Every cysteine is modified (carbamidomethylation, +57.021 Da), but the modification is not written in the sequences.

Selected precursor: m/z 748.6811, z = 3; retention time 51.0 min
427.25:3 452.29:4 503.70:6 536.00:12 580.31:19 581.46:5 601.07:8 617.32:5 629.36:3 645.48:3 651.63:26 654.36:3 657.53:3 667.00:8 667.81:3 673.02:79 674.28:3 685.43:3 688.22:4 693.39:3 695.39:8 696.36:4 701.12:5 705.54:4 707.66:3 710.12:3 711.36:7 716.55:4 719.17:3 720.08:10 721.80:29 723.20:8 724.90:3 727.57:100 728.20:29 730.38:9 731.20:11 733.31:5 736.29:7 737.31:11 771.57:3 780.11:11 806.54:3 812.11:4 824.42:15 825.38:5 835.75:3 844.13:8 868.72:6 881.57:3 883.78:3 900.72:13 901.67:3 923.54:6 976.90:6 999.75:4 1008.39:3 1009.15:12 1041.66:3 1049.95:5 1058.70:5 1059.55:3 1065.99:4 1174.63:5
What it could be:
* LDSELKNMQDM[Oxidation]VEDYRNK - 95%
Mods: oxidation on M11
Chemical formula: C92H150N26O35S2
Error: +0.7 ppm
Share of listed intensity explained: 33%
Bonds covered: 11 of 17
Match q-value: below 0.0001
Neutral mass: 2243.021 Da
Order not shown by the fragments: S3-E4, N7-M8, Q9-D10, Y15-K18
Ions assigned: y4 = 580.31 | y5 = 695.39 | y6 = 824.42 | y7 = 923.54 | y8++ = 536.00 | y10++ = 657.53 | y12++ = 780.11 | y13++ = 844.13 | y14++ = 900.72 | y16+++ = 673.02 | y17++ = 1065.99 | b10 = 1174.63 | b4-H2O = 427.25 | y4 M+1 = 581.46 | y5 M+1 = 696.36 | y6 M+1 = 825.38

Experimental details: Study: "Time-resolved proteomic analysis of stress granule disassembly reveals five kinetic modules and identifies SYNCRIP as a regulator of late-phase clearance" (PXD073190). Sampled organism(s): Homo sapiens. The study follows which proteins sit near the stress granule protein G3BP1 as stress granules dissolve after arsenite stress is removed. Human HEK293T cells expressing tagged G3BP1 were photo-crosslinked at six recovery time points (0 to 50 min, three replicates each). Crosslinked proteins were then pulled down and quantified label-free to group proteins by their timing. Sample details: strain: HEK293T; material: stress granule cores (cells); genotype: Halo-FLAG-G3BP1 expression; treatment: sodium arsenite stress then recovery, VL1 UV crosslinking; dose: 300 µM arsenite, 30 min; extract: anti-FLAG immunoprecipitation of G3BP1-proximal proteins. The protease used was trypsin. MS instrument: LTQ Orbitrap | fragmentation: CID. Fragment tolerance: 0.5 m/z.